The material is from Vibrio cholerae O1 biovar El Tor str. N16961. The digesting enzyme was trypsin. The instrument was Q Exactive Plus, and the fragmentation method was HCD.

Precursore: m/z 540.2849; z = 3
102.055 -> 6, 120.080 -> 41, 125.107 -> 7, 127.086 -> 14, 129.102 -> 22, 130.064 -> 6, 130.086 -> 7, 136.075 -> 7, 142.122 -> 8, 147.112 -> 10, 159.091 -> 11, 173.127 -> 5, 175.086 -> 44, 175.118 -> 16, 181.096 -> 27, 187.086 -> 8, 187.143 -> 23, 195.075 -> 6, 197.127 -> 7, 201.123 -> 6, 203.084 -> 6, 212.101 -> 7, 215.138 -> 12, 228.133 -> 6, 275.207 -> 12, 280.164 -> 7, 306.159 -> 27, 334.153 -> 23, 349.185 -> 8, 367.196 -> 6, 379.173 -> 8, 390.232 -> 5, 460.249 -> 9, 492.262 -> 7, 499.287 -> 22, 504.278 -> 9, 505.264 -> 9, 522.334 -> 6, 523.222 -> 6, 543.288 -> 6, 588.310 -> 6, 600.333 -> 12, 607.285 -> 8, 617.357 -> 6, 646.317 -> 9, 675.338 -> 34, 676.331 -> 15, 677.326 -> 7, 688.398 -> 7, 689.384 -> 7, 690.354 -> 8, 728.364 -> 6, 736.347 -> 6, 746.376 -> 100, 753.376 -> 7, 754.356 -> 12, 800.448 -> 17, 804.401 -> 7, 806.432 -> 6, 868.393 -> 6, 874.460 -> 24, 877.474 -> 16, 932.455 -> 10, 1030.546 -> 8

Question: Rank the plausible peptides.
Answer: ITLNM[+15.9949]GVGEAINDKK
Confidence: near certain, 99%
Other possibilities: none

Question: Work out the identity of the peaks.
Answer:
* 102.055 = imm. E
* 129.102 = y1-H2O
* 130.086 = y1-NH3
* 147.112 = y1
* 187.143 = a2
* 197.127 = b2-H2O
* 215.138 = b2
* 275.207 = y2
* 390.232 = y3
* 504.278 = y4
* 600.333 = y5-NH3
* 617.357 = y5
* 646.317 = b6
* 688.398 = y6
* 728.364 = b7-NH3
* 753.376 = y14^2
* 874.460 = y8
* 1030.546 = y10

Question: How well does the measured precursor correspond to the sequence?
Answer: A theoretical m/z of 540.2871 puts the error at -4.2 ppm.

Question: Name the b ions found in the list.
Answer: b2 and b6.

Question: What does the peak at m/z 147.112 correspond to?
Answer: At m/z 147.112 the ion is y1, which denotes the last residue (K), charge 1+.

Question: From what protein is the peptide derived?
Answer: Large ribosomal subunit protein uL5 (rplE, Q9KNZ6), residues 34 to 48.